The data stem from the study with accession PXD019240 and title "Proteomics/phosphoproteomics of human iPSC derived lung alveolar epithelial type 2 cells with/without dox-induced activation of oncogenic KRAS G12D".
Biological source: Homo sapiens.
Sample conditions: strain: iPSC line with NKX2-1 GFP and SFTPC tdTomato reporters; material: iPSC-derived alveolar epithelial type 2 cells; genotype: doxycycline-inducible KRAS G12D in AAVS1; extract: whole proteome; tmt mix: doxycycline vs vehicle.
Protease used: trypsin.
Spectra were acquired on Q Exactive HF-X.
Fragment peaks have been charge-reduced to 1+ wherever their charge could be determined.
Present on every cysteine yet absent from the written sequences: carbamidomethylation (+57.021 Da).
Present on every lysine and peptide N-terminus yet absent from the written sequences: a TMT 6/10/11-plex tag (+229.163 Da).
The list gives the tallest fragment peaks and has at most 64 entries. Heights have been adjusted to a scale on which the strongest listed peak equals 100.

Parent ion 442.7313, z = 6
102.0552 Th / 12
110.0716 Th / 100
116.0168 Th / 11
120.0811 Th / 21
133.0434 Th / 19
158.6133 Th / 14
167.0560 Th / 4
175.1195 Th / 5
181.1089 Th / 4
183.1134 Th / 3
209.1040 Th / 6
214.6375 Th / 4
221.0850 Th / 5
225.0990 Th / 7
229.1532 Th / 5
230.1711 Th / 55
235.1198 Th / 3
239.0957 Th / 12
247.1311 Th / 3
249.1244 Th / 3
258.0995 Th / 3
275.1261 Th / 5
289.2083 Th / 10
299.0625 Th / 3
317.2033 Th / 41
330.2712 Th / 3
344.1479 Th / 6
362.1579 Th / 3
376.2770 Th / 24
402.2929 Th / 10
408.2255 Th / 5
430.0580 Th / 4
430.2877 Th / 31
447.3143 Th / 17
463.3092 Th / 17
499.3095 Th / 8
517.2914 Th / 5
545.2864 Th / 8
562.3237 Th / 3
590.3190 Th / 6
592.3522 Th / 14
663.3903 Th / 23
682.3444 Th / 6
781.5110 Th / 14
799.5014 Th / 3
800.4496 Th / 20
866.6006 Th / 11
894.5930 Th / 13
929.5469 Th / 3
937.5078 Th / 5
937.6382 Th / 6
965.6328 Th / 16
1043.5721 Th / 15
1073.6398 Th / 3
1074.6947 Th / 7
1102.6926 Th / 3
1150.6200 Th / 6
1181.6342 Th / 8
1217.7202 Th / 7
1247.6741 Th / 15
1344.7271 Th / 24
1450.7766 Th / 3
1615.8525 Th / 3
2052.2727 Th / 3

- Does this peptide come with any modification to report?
  The answer is no.

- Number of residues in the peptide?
  A total of 20 residues.

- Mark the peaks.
  y_1 +K at 376.2770; y_2 +S at 463.3092; y_3 +E at 592.3522; y_4 +A at 663.3903; y_5 +H at 800.4496; y_6 +H at 937.5078; y_9 +AAA at 1150.6200; y_10 +P at 1247.6741; y_11 +P at 1344.7271; b_1 +S at 317.2033; b_2 +L at 430.2877; b_3 +C at 590.3190; a_1 at 289.2083; a_2 at 402.2929; a_3 at 562.3237; internal-AH-28 at 181.1089; internal-AH at 209.1040; internal-SH at 225.0990; internal-HP at 235.1198; internal-HH-28 at 247.1311; internal-HH at 275.1261; internal-SHH-18 at 344.1479; internal-SHH at 362.1579; internal-PPAAA at 408.2255; internal-PPAAAH at 545.2864; Imm-E at 102.0552; Imm-H at 110.0716; Imm-C(cam) at 133.0434; cleaved tag at 230.1711

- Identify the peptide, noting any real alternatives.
  SLCEQVSHHPPAAAHHAESK, 99%